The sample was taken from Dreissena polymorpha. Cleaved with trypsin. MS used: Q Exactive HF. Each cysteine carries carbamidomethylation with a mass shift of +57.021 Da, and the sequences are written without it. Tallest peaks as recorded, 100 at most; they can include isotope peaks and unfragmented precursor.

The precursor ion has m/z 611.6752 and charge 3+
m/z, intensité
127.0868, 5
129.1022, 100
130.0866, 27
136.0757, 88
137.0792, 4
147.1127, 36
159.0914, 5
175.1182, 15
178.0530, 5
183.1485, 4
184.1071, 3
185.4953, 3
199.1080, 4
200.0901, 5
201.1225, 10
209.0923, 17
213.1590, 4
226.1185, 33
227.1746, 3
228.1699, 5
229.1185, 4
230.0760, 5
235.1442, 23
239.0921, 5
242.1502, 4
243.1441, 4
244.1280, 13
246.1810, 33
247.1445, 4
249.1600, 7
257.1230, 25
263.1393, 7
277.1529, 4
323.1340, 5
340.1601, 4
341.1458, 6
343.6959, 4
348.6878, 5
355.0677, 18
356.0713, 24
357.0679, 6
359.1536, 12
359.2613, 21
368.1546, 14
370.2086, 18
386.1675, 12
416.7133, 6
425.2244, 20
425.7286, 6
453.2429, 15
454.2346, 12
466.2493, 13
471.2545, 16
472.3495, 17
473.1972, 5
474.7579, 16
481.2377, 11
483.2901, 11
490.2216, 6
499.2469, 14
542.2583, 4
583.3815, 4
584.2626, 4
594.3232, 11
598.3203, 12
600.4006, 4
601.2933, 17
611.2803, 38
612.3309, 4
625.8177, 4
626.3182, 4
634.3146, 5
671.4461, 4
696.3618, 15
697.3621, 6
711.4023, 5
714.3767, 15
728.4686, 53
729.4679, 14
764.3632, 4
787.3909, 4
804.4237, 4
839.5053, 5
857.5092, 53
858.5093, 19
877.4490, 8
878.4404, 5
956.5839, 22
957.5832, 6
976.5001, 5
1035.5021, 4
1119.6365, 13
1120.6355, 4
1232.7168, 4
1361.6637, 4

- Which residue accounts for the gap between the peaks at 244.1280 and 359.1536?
  The difference is 115.0256, which corresponds to aspartate (D), residue mass 115.0269.

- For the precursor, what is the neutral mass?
  M = (m/z − 1.00728) × 3 = 1832.004 Da.

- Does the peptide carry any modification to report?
  None.

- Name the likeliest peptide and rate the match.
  {"DKDNKLYVEGAQIIVK": 0.99}

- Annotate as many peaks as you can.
  147.1127: y1, 246.1810: y2, 359.2613: y3, 472.3495: y4, 600.4006: y5, 671.4461: y6, 728.4686: y7, 857.5092: y8, 956.5839: y9, 1119.6365: y10, 1232.7168: y11, 244.1280: b2, 359.1536: b3, 473.1972: b4, 601.2933: b5, 714.3767: b6, 877.4490: b7, 976.5001: b8, 1361.6637: b12, 129.1022: y1-18, 130.0866: y1-17, 228.1699: y2-18, 583.3815: y5-17, 839.5053: y8-18, 226.1185: b2-18, 341.1458: b3-18, 584.2626: b5-17, 696.3618: b6-18, 348.6878: b6-18^2, 201.1225: internal VE-28, 213.1590: internal IV, 227.1746: internal II, 229.1185: internal VE, 230.0760: internal DN, 235.1442: internal YV-28, 242.1502: internal QI, 243.1441: internal NK, 249.1600: internal LY-28, 257.1230: internal GAQ, 263.1393: internal YV, 277.1529: internal LY, 370.2086: internal GAQI, 386.1675: internal EGAQ, 471.2545: internal DNKL, 136.0757: imm. Y, 137.0792: imm. Y+i, 697.3621: b6-18+i, 729.4679: y7+i, 858.5093: y8+i, 957.5832: y9+i, 1120.6355: y10+i

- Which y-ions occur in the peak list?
  y1, y2, y3, y4, y5, y6, y7, y8, y9, y10 and y11.